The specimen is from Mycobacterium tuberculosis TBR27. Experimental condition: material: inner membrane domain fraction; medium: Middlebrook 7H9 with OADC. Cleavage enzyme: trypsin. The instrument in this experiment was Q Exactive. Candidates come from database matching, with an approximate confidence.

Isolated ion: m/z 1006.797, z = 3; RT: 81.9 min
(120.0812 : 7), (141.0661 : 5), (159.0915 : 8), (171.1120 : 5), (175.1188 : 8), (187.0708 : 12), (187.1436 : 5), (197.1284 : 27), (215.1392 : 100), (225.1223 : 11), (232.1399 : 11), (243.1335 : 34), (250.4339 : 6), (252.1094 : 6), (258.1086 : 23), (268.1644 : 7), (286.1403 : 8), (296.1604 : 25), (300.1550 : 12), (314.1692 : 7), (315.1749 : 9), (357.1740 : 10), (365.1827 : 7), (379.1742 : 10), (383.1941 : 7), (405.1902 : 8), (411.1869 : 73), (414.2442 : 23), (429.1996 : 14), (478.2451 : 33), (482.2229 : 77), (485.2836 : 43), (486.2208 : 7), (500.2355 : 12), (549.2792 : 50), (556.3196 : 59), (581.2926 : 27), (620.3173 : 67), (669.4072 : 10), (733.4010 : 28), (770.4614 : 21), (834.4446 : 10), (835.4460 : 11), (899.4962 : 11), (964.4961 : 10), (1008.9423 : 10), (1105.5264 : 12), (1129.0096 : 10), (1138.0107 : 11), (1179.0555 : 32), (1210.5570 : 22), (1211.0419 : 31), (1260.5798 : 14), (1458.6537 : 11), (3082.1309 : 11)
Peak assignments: 175.1188 y1, 232.1399 y2, 379.1742 y3, 478.2451 y4, 549.2792 y5, 620.3173 y6, 733.4010 y7, 834.4446 y8, 1210.5570 y21^2, 243.1335 b2, 314.1692 b3, 429.1996 b4, 500.2355 b5, 315.1749 y3-CH4SO, 414.2442 y4-CH4SO, 485.2836 y5-CH4SO, 556.3196 y6-CH4SO, 669.4072 y7-CH4SO, 770.4614 y8-CH4SO, 899.4962 y9-CH4SO, 1458.6537 y14-CH4SO, 225.1223 b2-H2O, 296.1604 b3-H2O, 411.1869 b4-H2O, 482.2229 b5-H2O, 581.2926 b6-H2O, 215.1392 a2, 171.1120 AV internal, 187.0708 AD internal, 252.1094 NH internal, 258.1086 ADA internal, 286.1403 DAV internal, 300.1550 LAD internal, 357.1740 LEN internal, 405.1902 FWA internal, 120.0812 immonium F, 159.0915 immonium W, 835.4460 y8 iso1, 1211.0419 y21^2 iso1
First choice: ELADAVFWALENHDADEEETLAAVM[+15.9949]GR
ID confidence: very high
Molecular formula: C130H196N34O47S
Bonds covered: 13 of 26
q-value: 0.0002
Protein: DNA gyrase subunit A (gyrA, P9WG47)
Location: 196-222
Neutral mass: 3017.369 Da
Order not fixed by the main ion series: E1-L2, F7-E19